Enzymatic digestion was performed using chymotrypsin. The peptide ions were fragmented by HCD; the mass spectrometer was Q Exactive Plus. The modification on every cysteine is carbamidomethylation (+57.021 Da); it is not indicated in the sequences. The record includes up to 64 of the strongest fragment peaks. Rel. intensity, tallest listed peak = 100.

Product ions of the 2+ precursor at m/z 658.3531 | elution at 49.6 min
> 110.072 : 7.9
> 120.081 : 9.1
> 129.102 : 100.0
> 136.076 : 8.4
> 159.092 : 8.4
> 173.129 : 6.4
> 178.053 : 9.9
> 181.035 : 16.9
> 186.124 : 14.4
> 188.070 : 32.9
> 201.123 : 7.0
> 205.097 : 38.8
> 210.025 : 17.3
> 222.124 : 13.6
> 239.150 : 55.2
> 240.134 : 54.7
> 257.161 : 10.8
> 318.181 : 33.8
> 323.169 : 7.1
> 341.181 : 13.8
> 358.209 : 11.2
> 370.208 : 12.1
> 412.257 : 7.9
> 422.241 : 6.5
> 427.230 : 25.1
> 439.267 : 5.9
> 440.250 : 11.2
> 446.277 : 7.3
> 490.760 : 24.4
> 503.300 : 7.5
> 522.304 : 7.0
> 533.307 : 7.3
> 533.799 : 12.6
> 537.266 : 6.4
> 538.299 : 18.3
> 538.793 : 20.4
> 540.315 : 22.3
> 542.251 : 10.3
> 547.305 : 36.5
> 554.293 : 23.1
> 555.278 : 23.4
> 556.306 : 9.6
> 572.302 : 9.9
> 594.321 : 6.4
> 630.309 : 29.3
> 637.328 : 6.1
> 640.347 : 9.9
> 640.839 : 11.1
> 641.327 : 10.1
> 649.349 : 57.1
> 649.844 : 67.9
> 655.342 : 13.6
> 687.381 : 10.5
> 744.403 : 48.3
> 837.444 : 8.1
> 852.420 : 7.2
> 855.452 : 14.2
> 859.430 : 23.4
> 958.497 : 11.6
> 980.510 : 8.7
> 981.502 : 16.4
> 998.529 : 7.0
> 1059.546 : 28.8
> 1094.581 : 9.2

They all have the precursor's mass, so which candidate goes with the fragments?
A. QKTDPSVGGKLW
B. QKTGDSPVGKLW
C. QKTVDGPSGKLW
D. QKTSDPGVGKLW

C, peptide QKTVDGPSGKLW. b and y ion matches: 12 for A, 11 for B, 15 for C and 11 for D.

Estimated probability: 99%
Interpreted peaks:
m/z 205.097: y1
m/z 318.181: y2
m/z 446.277: y3
m/z 503.300: y4
m/z 687.381: y6
m/z 744.403: y7
m/z 859.430: y8
m/z 958.497: y9
m/z 1059.546: y10
m/z 594.321: y11 2+
m/z 257.161: b2
m/z 358.209: b3
m/z 572.302: b5
m/z 998.529: b10
m/z 556.306: b11 2+
m/z 239.150: b2-H2O
m/z 240.134: b2-NH3
m/z 341.181: b3-NH3
m/z 439.267: b4-H2O
m/z 440.250: b4-NH3
m/z 554.293: b5-H2O
m/z 555.278: b5-NH3
m/z 852.420: b9-H2O
m/z 980.510: b10-H2O
m/z 981.502: b10-NH3
m/z 490.760: b10-H2O 2+
m/z 1094.581: b11-NH3
m/z 547.305: b11-H2O 2+
m/z 649.349: parent-H2O 2+
m/z 649.844: parent-NH3 2+
m/z 173.129: int. TV-CO
m/z 186.124: int. GK
m/z 201.123: int. TV
m/z 370.208: int. PSGK
m/z 159.092: imm(W)